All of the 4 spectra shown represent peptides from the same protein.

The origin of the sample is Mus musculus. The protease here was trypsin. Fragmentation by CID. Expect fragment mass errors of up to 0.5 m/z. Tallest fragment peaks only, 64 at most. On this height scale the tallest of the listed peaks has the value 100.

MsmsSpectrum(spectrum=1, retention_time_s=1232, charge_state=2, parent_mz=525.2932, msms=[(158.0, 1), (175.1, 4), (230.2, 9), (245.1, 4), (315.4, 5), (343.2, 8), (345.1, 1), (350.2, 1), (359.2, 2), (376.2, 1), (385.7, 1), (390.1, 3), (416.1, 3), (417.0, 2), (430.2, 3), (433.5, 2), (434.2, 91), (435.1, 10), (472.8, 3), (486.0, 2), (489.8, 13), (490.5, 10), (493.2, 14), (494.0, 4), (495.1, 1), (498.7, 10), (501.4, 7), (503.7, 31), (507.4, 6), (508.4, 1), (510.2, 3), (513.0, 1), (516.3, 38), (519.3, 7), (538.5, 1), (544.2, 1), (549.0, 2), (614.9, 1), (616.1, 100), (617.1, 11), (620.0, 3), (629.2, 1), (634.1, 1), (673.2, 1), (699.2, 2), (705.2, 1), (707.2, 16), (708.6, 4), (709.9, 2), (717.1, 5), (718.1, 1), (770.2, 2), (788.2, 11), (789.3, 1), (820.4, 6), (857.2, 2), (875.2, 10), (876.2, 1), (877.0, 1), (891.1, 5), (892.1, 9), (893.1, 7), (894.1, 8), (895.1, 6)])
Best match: (tmt)-LSADTASR
Est. probability: 0.99
Fragment ions:
m/z 175.1: y1
m/z 434.2: y4
m/z 620.0: y6
m/z 707.2: y7
m/z 343.2: b1
m/z 430.2: b2
m/z 616.1: b4
m/z 717.1: b5
m/z 788.2: b6
m/z 875.2: b7
m/z 245.1: y2-NH3
m/z 416.1: y4-H2O
m/z 516.3: parent-H2O++
m/z 435.1: y4 M+1
m/z 617.1: b4 M+1
m/z 718.1: b5 M+1
m/z 789.3: b6 M+1
m/z 876.2: b7 M+1

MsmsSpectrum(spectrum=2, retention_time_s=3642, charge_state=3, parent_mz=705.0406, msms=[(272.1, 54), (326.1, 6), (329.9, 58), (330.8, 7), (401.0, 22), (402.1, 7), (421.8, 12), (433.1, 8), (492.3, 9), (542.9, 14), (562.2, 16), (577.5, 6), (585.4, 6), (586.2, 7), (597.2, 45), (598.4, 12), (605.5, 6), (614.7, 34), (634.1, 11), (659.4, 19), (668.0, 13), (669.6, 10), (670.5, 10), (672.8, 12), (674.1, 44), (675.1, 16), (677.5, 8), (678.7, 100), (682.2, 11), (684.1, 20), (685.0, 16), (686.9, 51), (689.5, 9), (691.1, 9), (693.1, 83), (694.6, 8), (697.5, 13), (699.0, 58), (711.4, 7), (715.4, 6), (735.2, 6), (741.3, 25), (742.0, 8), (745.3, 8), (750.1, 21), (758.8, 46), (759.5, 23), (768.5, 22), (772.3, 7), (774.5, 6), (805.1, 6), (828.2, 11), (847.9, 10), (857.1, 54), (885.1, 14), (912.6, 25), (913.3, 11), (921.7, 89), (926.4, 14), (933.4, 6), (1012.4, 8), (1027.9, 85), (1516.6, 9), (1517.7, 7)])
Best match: (tmt)-VAADLGGLGTGSGSGSPVEPR
Est. probability: 0.99
Fragment ions:
m/z 272.1: y2
m/z 401.0: y3
m/z 597.2: y5
m/z 684.1: y6
m/z 741.3: y7
m/z 828.2: y8
m/z 885.1: y9
m/z 586.2: b4
m/z 926.4: b8
m/z 492.3: b9++
m/z 542.9: b10++
m/z 614.7: b12++
m/z 686.9: b14++
m/z 715.4: b15++
m/z 1516.6: b16
m/z 758.8: b16++
m/z 921.7: b19++
m/z 1012.4: y11-NH3
m/z 562.2: b11-H2O++
m/z 847.9: b18-H2O++
m/z 912.6: b19-H2O++
m/z 857.1: b18++ or y19++
m/z 699.0: parent-H2O+++
m/z 402.1: y3 M+1
m/z 598.4: y5 M+1
m/z 1517.7: b16 M+1

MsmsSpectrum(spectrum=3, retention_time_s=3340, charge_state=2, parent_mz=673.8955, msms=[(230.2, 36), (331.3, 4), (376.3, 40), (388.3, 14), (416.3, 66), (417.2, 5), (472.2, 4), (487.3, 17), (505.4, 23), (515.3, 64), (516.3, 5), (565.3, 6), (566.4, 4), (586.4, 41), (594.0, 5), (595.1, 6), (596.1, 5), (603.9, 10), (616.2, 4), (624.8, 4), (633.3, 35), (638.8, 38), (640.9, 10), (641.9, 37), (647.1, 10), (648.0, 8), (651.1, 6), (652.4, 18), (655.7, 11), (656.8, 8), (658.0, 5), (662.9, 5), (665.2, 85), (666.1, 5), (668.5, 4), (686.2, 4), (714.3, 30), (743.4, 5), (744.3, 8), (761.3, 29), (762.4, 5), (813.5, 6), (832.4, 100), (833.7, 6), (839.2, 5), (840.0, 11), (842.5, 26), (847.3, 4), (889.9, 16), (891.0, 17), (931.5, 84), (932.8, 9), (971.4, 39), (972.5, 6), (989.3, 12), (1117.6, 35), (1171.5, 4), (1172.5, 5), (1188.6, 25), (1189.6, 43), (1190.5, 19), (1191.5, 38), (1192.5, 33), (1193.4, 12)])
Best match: (tmt)-WVAQQEK(tmt)
Est. probability: 0.99
Fragment ions:
m/z 376.3: y1
m/z 505.4: y2
m/z 633.3: y3
m/z 761.3: y4
m/z 832.4: y5
m/z 931.5: y6
m/z 416.3: b1
m/z 515.3: b2
m/z 586.4: b3
m/z 714.3: b4
m/z 842.5: b5
m/z 971.4: b6
m/z 743.4: y4-H2O
m/z 744.3: y4-NH3
m/z 388.3: a1
m/z 487.3: a2
m/z 665.2: parent-H2O++
m/z 417.2: b1 M+1
m/z 516.3: b2 M+1
m/z 762.4: y4 M+1
m/z 972.5: b6 M+1

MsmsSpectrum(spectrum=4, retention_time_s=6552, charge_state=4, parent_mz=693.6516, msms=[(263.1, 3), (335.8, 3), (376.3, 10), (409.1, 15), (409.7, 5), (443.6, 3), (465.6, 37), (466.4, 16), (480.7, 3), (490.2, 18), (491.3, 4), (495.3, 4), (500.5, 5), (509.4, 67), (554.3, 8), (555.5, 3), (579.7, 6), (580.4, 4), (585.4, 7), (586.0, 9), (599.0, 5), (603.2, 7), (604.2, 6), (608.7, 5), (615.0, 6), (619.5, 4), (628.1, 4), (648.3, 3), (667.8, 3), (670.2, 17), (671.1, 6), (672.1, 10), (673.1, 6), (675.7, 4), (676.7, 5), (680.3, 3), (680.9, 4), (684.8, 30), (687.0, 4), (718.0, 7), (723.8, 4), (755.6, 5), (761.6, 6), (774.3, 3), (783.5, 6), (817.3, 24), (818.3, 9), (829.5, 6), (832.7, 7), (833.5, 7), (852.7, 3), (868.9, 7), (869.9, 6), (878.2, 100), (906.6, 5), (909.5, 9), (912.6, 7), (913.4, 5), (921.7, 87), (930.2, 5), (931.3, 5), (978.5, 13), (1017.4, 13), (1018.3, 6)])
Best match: (tmt)-IGAAGAFLSPPGLLAVFGGQDLNK(tmt)
Est. probability: 0.99
Fragment ions:
m/z 490.2: y2
m/z 603.2: y3
m/z 878.2: y15++
m/z 921.7: y16++
m/z 978.5: y17++
m/z 670.2: b6
m/z 817.3: b7
m/z 409.1: b7++
m/z 465.6: b8++
m/z 1017.4: b9
m/z 509.4: b9++
m/z 491.3: y2 M+1
m/z 671.1: b6 M+1
m/z 818.3: b7 M+1
m/z 1018.3: b9 M+1

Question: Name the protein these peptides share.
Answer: Multiple epidermal growth factor-like domains protein 8 (Megf8, P60882).